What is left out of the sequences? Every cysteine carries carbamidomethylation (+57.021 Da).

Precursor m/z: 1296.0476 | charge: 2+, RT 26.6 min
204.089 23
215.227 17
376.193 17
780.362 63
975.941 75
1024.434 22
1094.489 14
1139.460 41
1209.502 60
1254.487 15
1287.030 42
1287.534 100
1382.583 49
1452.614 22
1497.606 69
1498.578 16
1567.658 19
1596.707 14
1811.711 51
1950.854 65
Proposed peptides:
1. TYCSEPEKVDKDN[Deamidated]EDFQESNR (prob. 90%)
Chemical formula: C106H159N29O45S
Theoretical neutral mass: 2590.0766 Da
Mass error: +1.6 ppm
Explained intensity: 93%
Protein match: Ceruloplasmin (CP, P00450)
Neutral mass: 2590.081 Da
Residues whose order the peaks leave open: T1-E5, P6-K8, E14-D15, F16-E18, S19-R21
Assignments: {"y3": 376.193, "y6": 780.362, "y8": 1024.434, "y9": 1139.460, "y10": 1254.487, "y11": 1382.583, "y12": 1497.606, "y13": 1596.707, "y16": 1950.854, "y16++": 975.941, "b9": 1094.489, "b10": 1209.502, "b12": 1452.614, "b13": 1567.658, "b15": 1811.711, "precursor-H2O++": 1287.030, "precursor-NH3++": 1287.534}

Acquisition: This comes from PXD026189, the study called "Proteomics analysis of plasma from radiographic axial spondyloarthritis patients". The sample derives from Homo sapiens. Sample details: material: depleted plasma; treatment: adalimumab; clinical group: axial spondyloarthritis, responder. Protease for the digest: trypsin. The peptides were measured on Q Exactive HF.